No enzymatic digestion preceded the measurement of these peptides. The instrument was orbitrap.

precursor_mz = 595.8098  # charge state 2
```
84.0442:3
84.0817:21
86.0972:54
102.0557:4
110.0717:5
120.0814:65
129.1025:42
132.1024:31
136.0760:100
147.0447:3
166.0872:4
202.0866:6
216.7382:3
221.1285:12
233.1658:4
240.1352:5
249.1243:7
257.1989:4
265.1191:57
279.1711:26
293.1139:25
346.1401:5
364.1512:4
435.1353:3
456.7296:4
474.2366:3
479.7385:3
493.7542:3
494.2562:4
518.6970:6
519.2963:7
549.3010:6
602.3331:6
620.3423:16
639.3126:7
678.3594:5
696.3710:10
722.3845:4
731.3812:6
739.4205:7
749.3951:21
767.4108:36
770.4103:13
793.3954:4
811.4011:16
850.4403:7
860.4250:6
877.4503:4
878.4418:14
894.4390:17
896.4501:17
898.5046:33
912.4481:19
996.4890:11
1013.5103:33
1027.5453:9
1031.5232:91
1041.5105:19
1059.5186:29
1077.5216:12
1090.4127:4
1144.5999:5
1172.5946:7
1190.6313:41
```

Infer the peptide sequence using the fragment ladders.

The precursor ion (m/z 595.8098, charge 2+) has a neutral mass of 1189.605 Da.

y ladder as read from the C-terminus, with water plus a proton (19.018) as the base:
y1 132.1024: +113.0846 = L/I
y2 279.1711: +147.0687 = F
y? 770.4103: +491.2392 = an unassigned stretch
y? 898.5046: +128.0943 = K
y? 1027.5453: +129.0407 = E
MH+ minus the last y ion: 163.07 = Y

Start at 1.007 (a proton) and follow the b series from the N-terminus:
b2 293.1139: +292.1066 = a gap that could be E + Y
b4 549.3010: +256.1871 = maybe K + K
b5 696.3710: +147.0700 = F
b6 811.4011: +115.0301 = D
b7 912.4481: +101.0470 = T
b8 1059.5186: +147.0705 = F
Going from the last b ion to the whole peptide (MH+ minus water): 113.08 = L/I

b 549.3010 plus y 770.4103 differs from the neutral mass plus two protons by 128.09 = K

The assignment is YEKKFDTFI, and calculation gives its mass as 1189.602 Da. The mass differences alone cannot distinguish L from I.

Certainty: 99%
Assignments: 84.04 (immonium E-H2O), 84.08 (immonium K-NH3), 86.10 (immonium L/I), 102.06 (immonium E), 120.08 (immonium F), 132.10 (y1), 136.08 (immonium Y), 221.13 (TF-CO internal), 249.12 (TF internal), 257.20 (KK internal), 265.12 (a2), 279.17 (y2), 293.11 (b2), 346.14 (FDT-H2O internal), 364.15 (FDT internal), 456.73 (b7++), 519.30 (KKFD internal), 549.30 (b4), 678.36 (b5-H2O), 696.37 (b5), 770.41 (y6), 793.40 (b6-H2O), 811.40 (b6), 894.44 (b7-H2O), 898.50 (y7), 912.45 (b7), 1027.55 (y8), 1031.52 (a8), 1041.51 (b8-H2O), 1059.52 (b8)